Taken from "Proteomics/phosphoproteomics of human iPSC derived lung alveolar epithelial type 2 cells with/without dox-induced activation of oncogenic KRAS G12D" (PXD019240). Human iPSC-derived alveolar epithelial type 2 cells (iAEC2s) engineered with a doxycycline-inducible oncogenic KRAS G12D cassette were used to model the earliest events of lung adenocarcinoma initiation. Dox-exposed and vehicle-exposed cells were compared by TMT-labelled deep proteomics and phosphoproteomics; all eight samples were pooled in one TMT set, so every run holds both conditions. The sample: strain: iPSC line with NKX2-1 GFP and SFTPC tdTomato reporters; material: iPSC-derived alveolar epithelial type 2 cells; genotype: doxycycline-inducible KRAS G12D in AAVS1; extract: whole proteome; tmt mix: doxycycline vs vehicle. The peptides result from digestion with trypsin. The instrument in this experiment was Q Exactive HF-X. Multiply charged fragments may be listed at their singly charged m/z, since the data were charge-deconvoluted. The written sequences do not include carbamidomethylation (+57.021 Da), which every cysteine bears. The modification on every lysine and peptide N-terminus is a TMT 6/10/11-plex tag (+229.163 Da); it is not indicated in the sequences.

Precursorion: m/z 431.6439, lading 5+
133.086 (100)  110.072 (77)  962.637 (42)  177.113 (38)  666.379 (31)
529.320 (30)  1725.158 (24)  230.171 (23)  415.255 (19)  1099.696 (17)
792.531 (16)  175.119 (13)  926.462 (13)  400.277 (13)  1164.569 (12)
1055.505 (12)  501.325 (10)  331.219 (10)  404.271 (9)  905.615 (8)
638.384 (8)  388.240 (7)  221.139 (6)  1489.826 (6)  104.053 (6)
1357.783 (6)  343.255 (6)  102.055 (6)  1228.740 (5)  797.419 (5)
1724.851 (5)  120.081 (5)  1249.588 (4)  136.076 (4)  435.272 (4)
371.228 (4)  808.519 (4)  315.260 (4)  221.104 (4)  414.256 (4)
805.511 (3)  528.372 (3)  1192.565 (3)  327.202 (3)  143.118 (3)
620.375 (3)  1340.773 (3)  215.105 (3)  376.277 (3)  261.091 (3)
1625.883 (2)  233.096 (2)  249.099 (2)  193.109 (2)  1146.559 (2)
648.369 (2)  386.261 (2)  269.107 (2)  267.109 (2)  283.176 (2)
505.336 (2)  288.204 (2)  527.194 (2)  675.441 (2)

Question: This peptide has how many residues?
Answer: Length: 14 residues.

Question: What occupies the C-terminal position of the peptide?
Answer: R, arginine.

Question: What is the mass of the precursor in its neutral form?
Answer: The expression (m/z − 1.00728) × 5 evaluates to 2153.183 Da.

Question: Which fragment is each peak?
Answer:
| m/z | ion |
|---|---|
| 102.055 | Imm-E |
| 104.053 | Imm-M |
| 110.072 | Imm-H |
| 120.081 | Imm-F |
| 175.119 | y1 |
| 230.171 | tag ion |
| 233.096 | int ME-CO |
| 249.099 | int EH-H2O |
| 261.091 | int ME |
| 267.109 | int EH |
| 269.107 | int HM |
| 288.204 | y2 |
| 315.260 | a1 |
| 343.255 | b1 |
| 400.277 | b2 |
| 435.272 | y3 |
| 501.325 | a3 |
| 505.336 | int KF |
| 527.194 | int EHME |
| 528.372 | int GIK |
| 529.320 | b3 |
| 638.384 | a4 |
| 648.369 | b4-H2O |
| 666.379 | b4 |
| 675.441 | int GIKF |
| 792.531 | y4 |
| 797.419 | b5 |
| 905.615 | y5 |
| 926.462 | b6 |
| 962.637 | y6 |
| 1055.505 | b7 |
| 1099.696 | y7 |
| 1164.569 | a8 |
| 1192.565 | b8 |
| 1228.740 | y8 |
| 1249.588 | b9 |
| 1357.783 | y9 |
| 1625.883 | y11 |

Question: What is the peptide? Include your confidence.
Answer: IGEHMEEHGIKFIR
Estimated probability: 99%

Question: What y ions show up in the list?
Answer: y1, y2, y3, y4, y5, y6, y7, y8, y9 and y11.

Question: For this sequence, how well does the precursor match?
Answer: The deviation from the calculated m/z of 431.6437 is +0.5 ppm.

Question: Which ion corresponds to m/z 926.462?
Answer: The ion b6 accounts for m/z 926.462: the first 6 residues (IGEHME), charge 1+.